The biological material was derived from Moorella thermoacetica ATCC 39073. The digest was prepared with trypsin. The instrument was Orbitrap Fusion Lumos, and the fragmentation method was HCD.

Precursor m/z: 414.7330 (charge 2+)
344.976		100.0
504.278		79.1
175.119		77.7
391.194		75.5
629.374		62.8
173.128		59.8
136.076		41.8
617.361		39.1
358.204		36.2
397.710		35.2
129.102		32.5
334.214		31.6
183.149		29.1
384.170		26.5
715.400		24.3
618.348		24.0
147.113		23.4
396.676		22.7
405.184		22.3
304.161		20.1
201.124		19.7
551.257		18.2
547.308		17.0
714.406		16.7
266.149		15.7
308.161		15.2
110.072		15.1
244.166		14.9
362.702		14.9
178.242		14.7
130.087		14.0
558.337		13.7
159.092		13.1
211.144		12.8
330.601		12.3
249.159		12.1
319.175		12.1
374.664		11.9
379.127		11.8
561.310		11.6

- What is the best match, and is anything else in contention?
  NPIISER
Certainty: 0.99

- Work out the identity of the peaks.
  * 175.12 = y1
* 304.16 = y2
* 391.19 = y3
* 504.28 = y4
* 617.36 = y5
* 308.16 = b3-NH3

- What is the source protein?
  Adenylosuccinate lyase (Moth_2052, Q2RGU1), residues 270 to 276 (not unique: other genes encoding it, 1).